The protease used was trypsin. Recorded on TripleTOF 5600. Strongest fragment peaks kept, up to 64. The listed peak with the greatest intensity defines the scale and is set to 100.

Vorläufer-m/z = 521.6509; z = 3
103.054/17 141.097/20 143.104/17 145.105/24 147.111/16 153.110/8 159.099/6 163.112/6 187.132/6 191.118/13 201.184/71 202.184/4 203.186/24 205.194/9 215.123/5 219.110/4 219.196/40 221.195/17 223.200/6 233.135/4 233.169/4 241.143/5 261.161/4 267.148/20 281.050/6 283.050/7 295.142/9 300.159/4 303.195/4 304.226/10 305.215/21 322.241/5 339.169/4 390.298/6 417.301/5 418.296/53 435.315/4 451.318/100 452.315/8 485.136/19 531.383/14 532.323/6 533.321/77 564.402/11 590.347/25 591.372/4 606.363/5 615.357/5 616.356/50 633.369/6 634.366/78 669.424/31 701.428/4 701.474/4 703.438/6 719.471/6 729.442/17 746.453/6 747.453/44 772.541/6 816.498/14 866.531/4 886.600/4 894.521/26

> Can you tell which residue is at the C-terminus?
K, lysine.

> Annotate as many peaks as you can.
ion	m/z
y1+	451.318
y3+	669.424
y4+	816.498
b1+	418.296
b2+	533.321
b3+	634.366
b4+	747.453
b5+	894.521
b3-H2O+	616.356
b4-H2O+	729.442
a1+	390.298
a5+	866.531
FA-CO internal	191.118
FA internal	219.110
IF internal	261.161
FF-CO internal	267.148
FF internal	295.142
cleaved tag	305.215

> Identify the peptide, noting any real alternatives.
[iTRAQ8plex]-LDTIFFAK[iTRAQ8plex] (confidence 99%)

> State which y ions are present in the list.
y1, y3 and y4.

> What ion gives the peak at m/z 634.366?
m/z 634.366 = b3+; the first 3 residues (LDT), charge 1+.

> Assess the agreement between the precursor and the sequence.
That is an error of -1.3 ppm, since the calculated m/z is 521.6516.

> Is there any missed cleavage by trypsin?
There are none.